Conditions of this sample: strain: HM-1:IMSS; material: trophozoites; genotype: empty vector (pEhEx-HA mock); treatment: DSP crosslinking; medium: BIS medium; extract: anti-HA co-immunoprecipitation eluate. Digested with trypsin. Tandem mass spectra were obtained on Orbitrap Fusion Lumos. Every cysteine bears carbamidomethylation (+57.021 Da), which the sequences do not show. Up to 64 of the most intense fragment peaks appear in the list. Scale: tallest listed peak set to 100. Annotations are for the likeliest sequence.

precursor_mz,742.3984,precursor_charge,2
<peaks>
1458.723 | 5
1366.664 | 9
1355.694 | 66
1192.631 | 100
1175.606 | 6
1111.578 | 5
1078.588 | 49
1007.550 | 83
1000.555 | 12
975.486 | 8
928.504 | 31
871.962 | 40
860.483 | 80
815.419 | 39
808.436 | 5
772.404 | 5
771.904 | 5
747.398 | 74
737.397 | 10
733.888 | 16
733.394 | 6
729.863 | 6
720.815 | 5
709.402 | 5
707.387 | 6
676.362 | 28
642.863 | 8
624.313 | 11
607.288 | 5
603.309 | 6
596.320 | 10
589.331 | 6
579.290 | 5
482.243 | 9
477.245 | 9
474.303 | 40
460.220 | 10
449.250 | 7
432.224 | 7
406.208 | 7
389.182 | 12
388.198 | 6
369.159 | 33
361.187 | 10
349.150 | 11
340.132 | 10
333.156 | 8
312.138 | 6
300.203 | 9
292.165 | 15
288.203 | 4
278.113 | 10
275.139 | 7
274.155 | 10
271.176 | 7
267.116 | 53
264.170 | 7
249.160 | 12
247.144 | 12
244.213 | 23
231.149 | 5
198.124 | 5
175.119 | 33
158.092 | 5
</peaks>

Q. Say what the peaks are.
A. 175.119 y1 +R | 288.203 y2 +L | 474.303 y4 +SV | 589.331 y5 +D | 676.362 y6 +S | 747.398 y7 +A | 860.483 y8 +L | 1007.550 y9 +F | 1078.588 y10 +A | 1192.631 y11 +N | 1355.694 y12 +Y | 292.165 b2 +KY | 406.208 b3 +N | 477.245 b4 +A | 624.313 b5 +F | 737.397 b6 +L | 808.436 b7 +A | 158.092 y1-NH3 | 271.176 y2-NH3 | 1175.606 y11-NH3 | 274.155 b2-H2O | 275.139 b2-NH3 | 388.198 b3-H2O | 389.182 b3-NH3 | 460.220 b4-NH3 | 607.288 b5-NH3 | 264.170 a2 | 449.250 a4 | 596.320 a5 | 709.402 a6 | 733.394 precursor-H2O++ | 733.888 precursor-NH3++ | 278.113 internal YN | 333.156 internal NAF | 349.150 internal YNA

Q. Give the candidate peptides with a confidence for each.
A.
1) KYNAFLASDSVLR, confident

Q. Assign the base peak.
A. The peak at m/z 1192.631 is the ion y11, which here means the last 11 residues (NAFLASDSVLR), charge 1+.

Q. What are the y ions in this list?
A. y1, y2, y4, y5, y6, y7, y8, y9, y10, y11 and y12.

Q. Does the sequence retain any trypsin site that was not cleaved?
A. Total missed: 1 (after K1).